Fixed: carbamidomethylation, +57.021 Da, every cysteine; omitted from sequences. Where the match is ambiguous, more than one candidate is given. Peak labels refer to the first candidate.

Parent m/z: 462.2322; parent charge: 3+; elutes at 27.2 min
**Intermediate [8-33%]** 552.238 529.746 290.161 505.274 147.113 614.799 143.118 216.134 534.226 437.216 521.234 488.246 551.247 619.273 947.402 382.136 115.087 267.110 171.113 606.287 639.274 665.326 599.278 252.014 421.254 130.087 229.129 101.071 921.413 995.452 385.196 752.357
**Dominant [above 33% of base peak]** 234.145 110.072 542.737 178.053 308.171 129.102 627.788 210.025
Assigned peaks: 147.113 = y1 +K, 234.145 = y2 +S, 505.274 = y4 +NR(+0.98), 551.247 = y9 2+, 171.113 = b2 +LG, 421.254 = b4 +IH, 665.326 = b6 +ED, 752.357 = b7 +S, 129.102 = y1-H2O, 130.087 = y1-NH3, 216.134 = y2-H2O, 488.246 = y4-NH3, 947.402 = y8-NH3, 542.737 = y9-NH3 2+, 599.278 = y10-NH3 2+, 627.788 = y11-NH3 2+, 143.118 = a2, 267.110 = int(HE), 308.171 = int(GIH), 382.136 = int(HED), 437.216 = int(GIHE), 101.071 = imm. Q, 110.072 = imm. H
Match: LGIHEDSQNR(+0.98)SK
Match confidence: 0.90
Also possible: none in contention
Precursor mass error: +0.4 ppm | Cleavages seen: 8 of 11 | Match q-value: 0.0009

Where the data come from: The peptides come from proteins digested with trypsin. The instrument in this experiment was Q Exactive; ions were fragmented by HCD.